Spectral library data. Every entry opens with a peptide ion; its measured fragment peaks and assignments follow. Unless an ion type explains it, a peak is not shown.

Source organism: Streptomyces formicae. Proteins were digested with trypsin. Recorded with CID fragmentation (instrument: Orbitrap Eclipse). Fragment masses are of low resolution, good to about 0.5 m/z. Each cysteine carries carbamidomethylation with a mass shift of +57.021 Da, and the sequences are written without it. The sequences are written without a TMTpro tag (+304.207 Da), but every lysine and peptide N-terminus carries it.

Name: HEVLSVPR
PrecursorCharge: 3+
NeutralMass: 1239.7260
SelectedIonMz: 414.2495
m_z: [221.7, 272.1, 286.1, 335.7, 371.2, 372.1, 392.2, 408.3, 426.7, 435.7, 442.2, 443.2, 458.2, 459.2, 476.3, 543.3, 571.3, 572.3, 670.4]
I: [8, 15, 59, 100, 8, 2, 30, 18, 7, 4, 20, 2, 48, 9, 3, 27, 77, 15, 19]
annotation: ["b1^2", "y2", "y5^2 or b2^2", "y6^2 or b3^2", "y3", "y3 13C", "b4^2", "precursor-H2O^3", "b5-H2O^2", "b5^2", "b1", "b1 13C", "y4", "y4 13C", "b6-H2O^2", "a2", "y5", "y5 13C", "b3 or y6"]
Chance of being right: 99%

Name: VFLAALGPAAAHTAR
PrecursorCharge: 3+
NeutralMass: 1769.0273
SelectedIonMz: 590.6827
m_z: [347.2, 397.8, 404.3, 417.3, 426.3, 460.3, 479.8, 482.8, 484.3, 488.8, 518.3, 555.3, 572.9, 584.8, 626.4, 664.5, 697.4, 712.5, 735.5, 736.4, 794.4, 795.4, 798.4, 806.5, 807.6, 851.5, 852.4, 919.6, 920.6, 964.7, 965.5, 976.6, 977.6]
I: [6, 74, 19, 9, 54, 27, 5, 20, 14, 38, 7, 35, 11, 9, 14, 18, 8, 8, 32, 7, 100, 33, 5, 91, 34, 88, 29, 33, 11, 8, 4, 52, 18]
annotation: ["y3", "y8^2", "b1", "y9-H2O^2", "y9^2", "b6^2", "b7-H2O^2", "y10^2", "y4", "b7^2", "y11^2", "y5", "b9^2", "precursor-H2O^3", "y6", "b3", "y7", "b12^2", "b4", "b4 13C", "y8", "y8 13C", "b14^2", "b5", "b5 13C", "y9", "y9 13C", "b6", "b6 13C", "y10", "y10 13C", "b7", "b7 13C"]
Chance of being right: 99%